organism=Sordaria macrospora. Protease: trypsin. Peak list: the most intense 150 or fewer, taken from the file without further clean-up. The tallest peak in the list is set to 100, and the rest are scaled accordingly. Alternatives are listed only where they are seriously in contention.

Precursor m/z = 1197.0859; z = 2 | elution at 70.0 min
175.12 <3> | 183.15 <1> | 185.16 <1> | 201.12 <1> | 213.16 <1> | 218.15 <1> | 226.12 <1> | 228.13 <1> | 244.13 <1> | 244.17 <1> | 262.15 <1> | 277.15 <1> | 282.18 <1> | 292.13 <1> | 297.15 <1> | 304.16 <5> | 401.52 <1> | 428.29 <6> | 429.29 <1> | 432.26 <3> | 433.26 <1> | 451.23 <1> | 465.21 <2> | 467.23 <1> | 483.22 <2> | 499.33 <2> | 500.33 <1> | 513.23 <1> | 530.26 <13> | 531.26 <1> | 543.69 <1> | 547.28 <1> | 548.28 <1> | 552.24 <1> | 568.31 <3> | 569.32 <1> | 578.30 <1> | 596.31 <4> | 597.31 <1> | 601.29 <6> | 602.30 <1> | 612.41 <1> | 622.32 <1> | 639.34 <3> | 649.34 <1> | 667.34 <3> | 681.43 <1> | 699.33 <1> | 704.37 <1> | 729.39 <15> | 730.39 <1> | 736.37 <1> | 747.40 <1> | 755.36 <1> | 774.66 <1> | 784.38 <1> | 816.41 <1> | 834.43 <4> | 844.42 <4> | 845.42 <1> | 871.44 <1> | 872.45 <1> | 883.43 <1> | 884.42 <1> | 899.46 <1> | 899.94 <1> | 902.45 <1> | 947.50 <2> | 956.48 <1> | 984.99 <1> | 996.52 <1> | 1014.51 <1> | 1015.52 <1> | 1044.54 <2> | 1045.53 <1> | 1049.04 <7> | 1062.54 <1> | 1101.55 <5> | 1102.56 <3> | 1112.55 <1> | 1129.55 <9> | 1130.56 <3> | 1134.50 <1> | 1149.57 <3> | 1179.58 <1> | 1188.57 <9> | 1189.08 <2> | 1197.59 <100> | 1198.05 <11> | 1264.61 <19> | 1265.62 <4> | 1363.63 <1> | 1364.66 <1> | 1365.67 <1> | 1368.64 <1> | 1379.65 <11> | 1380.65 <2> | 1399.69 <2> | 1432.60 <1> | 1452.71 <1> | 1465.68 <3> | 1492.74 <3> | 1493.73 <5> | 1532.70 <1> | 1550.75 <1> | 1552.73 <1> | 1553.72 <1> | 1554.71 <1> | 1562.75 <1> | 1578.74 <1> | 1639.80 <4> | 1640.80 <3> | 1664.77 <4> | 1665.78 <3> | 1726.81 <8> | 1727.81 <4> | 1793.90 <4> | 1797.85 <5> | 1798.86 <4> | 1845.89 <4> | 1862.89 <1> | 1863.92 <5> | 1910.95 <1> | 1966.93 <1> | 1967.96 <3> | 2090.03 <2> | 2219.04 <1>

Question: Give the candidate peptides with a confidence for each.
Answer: {"[Gln->pyro-Glu]-QADKGLASFLDYGSIDKAPEER": "99%"}

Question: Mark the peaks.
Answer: y11 at 1264.61, y6 at 729.39, y4 at 530.26, y12 at 1379.65, prec-NH3++ at 1188.57, b11 at 1129.55, y15 at 1726.81, y5 at 601.29, y13 iso1 at 1493.73, y10 at 1101.55, b18 at 1863.92, y16 at 1797.85, y2 at 304.16, b16 at 1664.77, y15 iso1 at 1727.81, b18-H2O at 1845.89, y14 at 1639.80, y16 iso1 at 1798.86, b6 at 596.31, y11 iso1 at 1265.62, y7 at 844.42, b7 at 667.34, b16 iso1 at 1665.78, b11 iso1 at 1130.56, y13 at 1492.74, y1 at 175.12, y18 at 1967.96, a7 at 639.34, a6 at 568.31, y14 iso1 at 1640.80, b20 at 2090.03, b5 at 483.22, y12 iso1 at 1380.65, y9 at 1044.54, b5-H2O at 465.21, prec-NH3++ iso1 at 1189.08, b21 at 2219.04, b10 at 1014.51, b20++ at 1045.53, y17 at 1910.95, b9-H2O at 883.43, b15-NH3 at 1532.70, b10-H2O at 996.52, y6 iso1 at 730.39, y7 iso1 at 845.42, b9-NH3 at 884.42, y4-NH3 at 513.23, b8-H2O at 736.37, b6-H2O at 578.30, b11-NH3 at 1112.55, b7-H2O at 649.34, int DK at 244.13, int SI at 201.12, y4 iso1 at 531.26, b6 iso1 at 597.31, b10 iso1 at 1015.52, y5 iso1 at 602.30, a6 iso1 at 569.32

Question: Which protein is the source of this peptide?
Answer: Elongation factor Tu (SMACR_02588, A0A8S8ZRP3), residues 124 to 145.

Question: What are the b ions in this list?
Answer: b5, b6, b7, b10, b11, b16, b18, b20 and b21.